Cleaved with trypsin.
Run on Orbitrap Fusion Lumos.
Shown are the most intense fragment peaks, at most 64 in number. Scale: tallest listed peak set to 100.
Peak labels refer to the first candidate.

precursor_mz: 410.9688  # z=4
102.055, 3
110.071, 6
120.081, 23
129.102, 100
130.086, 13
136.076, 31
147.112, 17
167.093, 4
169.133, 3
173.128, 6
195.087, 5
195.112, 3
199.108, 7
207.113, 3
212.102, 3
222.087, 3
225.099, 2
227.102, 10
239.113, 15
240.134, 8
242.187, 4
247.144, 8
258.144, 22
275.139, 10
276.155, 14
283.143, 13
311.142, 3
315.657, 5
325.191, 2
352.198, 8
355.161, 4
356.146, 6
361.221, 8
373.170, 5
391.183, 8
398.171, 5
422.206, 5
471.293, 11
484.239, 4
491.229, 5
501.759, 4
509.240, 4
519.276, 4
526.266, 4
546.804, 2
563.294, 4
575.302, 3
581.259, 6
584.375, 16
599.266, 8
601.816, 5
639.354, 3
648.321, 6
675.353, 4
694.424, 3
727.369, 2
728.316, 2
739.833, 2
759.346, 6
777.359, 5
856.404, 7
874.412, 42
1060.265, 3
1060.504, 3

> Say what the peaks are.
147.11 → y1 +K
276.16 → y2 +E
391.18 → y3 +D
519.28 → y4 +K
648.32 → y5 +E
777.36 → y6 +E
874.41 → y7 +P
501.76 → y8^2 +K
601.82 → y10^2 +SL
675.35 → y11^2 +F
526.27 → b4
639.35 → b5 +L
129.10 → y1-H2O
130.09 → y1-NH3
258.14 → y2-H2O
373.17 → y3-H2O
315.66 → y5-H2O^2
759.35 → y6-H2O
856.40 → y7-H2O
275.14 → b2-NH3
422.21 → b3-NH3
509.24 → b4-NH3
199.11 → int. PE-CO
227.10 → int. PE
242.19 → int. LK
356.15 → int. PEE
398.17 → int. YFS
484.24 → int. KPEE
599.27 → int. PEEKD
102.06 → immonium E
120.08 → immonium F
136.08 → immonium Y

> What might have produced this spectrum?
KYFSLKPEEKDEK (near certain, 99%)

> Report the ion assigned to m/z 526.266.
Peak m/z 526.266 -> b4: the first 4 residues (KYFS), charge 1+.

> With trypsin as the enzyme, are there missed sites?
2: after K1 and K10.